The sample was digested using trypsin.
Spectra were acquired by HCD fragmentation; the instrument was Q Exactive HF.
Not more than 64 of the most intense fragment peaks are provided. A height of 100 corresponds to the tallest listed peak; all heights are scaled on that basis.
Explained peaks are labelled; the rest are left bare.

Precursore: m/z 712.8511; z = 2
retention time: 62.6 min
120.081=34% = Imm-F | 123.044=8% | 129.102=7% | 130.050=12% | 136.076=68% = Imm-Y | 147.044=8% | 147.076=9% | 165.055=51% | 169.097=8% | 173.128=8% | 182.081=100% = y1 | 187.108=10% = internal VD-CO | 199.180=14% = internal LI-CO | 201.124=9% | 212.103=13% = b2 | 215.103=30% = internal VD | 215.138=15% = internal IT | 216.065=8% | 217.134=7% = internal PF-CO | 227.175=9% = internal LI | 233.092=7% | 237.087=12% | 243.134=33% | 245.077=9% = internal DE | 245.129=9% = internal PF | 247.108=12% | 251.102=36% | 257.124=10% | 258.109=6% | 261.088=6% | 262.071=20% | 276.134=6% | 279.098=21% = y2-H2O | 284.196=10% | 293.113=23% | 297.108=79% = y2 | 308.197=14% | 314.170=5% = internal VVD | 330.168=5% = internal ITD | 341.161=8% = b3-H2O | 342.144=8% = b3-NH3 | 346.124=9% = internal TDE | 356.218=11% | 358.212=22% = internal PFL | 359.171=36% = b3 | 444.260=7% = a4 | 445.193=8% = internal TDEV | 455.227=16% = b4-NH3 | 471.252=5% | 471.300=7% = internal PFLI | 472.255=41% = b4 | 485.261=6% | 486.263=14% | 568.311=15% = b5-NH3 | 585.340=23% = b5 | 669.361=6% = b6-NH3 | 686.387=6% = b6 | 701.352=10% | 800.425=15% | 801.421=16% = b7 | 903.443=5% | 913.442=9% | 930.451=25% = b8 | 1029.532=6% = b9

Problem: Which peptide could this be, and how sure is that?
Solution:
1. NPFLITDEVVDY	0.99

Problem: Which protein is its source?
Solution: Tripeptidyl-peptidase 1 (Tpp1, O89023), residues 394 to 405; number of other genes with the same peptide: 1.

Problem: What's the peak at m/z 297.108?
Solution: m/z 297.108 is labelled y2, which refers to the last 2 residues (DY), charge 1+.

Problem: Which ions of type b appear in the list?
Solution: b2, b3, b4, b5, b6, b7, b8 and b9.

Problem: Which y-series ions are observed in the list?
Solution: y1 and y2.